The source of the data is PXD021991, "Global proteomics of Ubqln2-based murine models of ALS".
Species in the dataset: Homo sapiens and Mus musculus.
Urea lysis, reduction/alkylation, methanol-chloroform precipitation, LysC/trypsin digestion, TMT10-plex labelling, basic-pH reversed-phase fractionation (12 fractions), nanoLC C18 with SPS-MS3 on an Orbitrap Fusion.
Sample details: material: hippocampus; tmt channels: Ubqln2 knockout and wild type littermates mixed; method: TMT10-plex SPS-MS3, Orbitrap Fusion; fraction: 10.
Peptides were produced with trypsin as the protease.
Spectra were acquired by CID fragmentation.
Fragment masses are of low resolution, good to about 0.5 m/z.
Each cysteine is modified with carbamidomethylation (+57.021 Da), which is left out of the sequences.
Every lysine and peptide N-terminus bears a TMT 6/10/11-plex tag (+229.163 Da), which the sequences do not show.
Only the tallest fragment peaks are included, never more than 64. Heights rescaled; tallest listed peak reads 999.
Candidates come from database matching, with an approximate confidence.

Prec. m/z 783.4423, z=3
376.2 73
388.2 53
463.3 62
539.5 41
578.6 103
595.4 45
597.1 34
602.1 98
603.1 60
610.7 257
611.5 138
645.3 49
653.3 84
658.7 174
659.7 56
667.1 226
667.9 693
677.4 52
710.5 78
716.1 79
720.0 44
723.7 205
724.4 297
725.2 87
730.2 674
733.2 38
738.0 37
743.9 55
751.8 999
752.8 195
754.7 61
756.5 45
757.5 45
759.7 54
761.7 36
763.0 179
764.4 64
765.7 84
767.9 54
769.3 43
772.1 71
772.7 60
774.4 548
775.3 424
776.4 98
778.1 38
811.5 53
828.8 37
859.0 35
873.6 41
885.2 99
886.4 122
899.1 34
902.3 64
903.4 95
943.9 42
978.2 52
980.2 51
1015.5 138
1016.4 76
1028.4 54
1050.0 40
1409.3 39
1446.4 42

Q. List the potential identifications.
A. HNLGINNNNILQPVDSK
Confidence in the match: firm

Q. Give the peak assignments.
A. [(376.2, "y1+"), (578.6, "y3+"), (602.1, "b9-H2O++ or b9-NH3++"), (610.7, "b9++"), (667.1, "b10++"), (677.4, "y4+"), (724.4, "b11++"), (756.5, "y5-H2O+"), (764.4, "b5+"), (774.4, "y5+"), (886.4, "b14++"), (902.3, "y6+"), (1015.5, "y7+"), (1016.4, "y7+ isotope")]